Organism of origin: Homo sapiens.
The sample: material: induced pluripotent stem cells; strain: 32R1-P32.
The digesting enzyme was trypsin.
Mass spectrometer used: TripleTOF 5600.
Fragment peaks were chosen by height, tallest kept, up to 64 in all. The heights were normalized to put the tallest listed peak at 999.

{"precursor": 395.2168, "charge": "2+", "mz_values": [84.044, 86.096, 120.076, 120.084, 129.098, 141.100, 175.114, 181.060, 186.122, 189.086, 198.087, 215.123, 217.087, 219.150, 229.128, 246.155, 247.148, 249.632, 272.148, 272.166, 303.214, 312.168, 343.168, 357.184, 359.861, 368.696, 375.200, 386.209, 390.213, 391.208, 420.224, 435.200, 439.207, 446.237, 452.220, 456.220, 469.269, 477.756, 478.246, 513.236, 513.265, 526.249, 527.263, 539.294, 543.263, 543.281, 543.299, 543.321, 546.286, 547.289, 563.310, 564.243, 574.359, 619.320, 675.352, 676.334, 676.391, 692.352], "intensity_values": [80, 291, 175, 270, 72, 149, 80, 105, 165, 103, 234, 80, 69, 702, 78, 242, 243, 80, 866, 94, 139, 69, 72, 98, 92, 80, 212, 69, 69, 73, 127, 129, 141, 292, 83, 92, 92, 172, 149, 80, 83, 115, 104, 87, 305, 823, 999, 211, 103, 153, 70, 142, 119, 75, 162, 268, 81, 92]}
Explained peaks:
246.155,y2
375.200,y3
446.237,y4
543.281,y5
272.148,y5²⁺
247.148,b2
229.128,y2-NH3
357.184,y3-H2O
219.150,a2
386.209,precursor-H2O²⁺
84.044,immonium E-H2O
What it could be:
1. FVPAEAR (probable)
Mods: none
Molecular formula: C36H56N10O10
Calculated mass: 788.4181 Da
Precursor error: +1.2 ppm
Matched intensity: 35%
Bonds covered: 4 of 6
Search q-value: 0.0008
Observed mass: 788.419 Da